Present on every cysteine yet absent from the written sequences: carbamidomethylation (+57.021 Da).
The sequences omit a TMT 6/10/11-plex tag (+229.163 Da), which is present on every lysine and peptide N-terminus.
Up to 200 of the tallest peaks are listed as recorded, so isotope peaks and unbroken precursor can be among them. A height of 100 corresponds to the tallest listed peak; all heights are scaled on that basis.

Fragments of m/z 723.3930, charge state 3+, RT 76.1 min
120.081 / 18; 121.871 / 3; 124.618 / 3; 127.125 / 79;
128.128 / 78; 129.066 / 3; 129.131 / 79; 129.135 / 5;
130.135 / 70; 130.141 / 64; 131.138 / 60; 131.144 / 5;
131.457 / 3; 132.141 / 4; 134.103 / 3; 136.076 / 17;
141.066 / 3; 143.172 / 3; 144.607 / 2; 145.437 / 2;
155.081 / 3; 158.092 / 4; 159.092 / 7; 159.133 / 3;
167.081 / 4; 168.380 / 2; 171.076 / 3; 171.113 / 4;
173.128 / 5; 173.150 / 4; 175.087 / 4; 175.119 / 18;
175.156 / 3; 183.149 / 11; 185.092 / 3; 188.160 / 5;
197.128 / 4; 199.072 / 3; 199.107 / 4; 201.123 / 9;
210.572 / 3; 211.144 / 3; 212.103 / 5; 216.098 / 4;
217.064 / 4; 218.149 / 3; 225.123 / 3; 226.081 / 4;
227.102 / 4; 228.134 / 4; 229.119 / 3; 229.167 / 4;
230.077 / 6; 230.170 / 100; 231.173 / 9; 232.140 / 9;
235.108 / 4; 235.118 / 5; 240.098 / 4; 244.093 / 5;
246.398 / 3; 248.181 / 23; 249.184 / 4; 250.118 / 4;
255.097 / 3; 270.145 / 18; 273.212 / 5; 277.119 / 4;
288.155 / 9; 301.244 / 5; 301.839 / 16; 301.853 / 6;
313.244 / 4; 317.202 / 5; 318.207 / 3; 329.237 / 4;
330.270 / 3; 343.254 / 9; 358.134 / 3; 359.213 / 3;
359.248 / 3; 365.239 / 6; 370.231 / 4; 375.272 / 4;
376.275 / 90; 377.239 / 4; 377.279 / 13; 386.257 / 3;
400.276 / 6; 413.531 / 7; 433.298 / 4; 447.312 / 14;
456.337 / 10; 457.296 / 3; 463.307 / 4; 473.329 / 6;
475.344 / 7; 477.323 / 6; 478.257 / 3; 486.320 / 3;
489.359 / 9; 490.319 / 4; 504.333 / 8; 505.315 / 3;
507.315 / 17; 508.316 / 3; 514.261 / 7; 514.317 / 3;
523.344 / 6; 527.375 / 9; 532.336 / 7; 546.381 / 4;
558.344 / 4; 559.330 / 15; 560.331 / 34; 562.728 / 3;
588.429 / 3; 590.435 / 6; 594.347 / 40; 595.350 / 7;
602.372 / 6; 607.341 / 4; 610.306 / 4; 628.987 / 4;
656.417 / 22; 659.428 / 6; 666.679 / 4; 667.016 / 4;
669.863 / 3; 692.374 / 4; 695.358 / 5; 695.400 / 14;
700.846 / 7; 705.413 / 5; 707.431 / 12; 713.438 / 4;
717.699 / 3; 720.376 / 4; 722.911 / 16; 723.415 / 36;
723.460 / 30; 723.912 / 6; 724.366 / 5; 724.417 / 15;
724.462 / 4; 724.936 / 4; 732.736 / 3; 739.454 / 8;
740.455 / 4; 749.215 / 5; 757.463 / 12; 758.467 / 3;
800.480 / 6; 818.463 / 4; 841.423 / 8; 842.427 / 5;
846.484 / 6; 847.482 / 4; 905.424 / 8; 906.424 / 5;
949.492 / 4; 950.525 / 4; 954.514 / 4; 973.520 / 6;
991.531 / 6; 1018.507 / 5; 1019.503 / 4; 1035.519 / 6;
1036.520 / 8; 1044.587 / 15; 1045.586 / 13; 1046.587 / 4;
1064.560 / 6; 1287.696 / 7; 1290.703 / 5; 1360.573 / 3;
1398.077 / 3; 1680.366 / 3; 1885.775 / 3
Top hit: ILAETM(ox)SINDQLSMK (99%)
Theoretical neutral mass: 2167.1634 Da
Mass error: -2.9 ppm
Share of listed intensity explained: 49%
Bonds covered: 12 of 14
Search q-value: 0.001
Protein: Paramyosin (A0A286QYA2)
Observed mass: 2167.157 Da
Fragment matches: 376.275 = y1; 507.315 = y2; 594.347 = y3; 707.431 = y4; 950.525 = y6; 1064.560 = y7; 343.254 = b1; 456.337 = b2; 527.375 = b3; 656.417 = b4; 757.463 = b5; 991.531 = b7; 359.248 = y1-NH3; 818.463 = y5-NH3; 739.454 = b5-H2O; 973.520 = b7-H2O; 358.134 = int(NDQ); 230.170 = cleaved tag; 127.125 = tag reporter; 128.128 = tag reporter; 129.131 = tag reporter; 129.135 = tag reporter; 130.135 = tag reporter; 130.141 = tag reporter; 131.138 = tag reporter; 131.144 = tag reporter; 132.141 = tag reporter iso1; 231.173 = cleaved tag iso1; 377.279 = y1 iso1; 508.316 = y2 iso1; 595.350 = y3 iso1; 740.455 = b5-H2O iso1; 758.467 = b5 iso1

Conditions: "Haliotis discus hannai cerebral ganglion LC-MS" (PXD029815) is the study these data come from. The analysed material came from Haliotis discus hannai. The study asks why abalone movement behaviour differs between day and night. Cerebral ganglia of Haliotis discus hannai were collected at midnight (group D) and noon (group L) and compared by TMT quantitative proteomics; the labelled peptide mix was fractionated into 10 fractions, each run once. Conditions of this sample: run type: fraction series; material: cerebral ganglion; time of day: 00:00 (group D) and 12:00 (group L) mixed in TMT set. The peptides come from proteins digested with trypsin. Instrument = LTQ FT; fragmentation = HCD.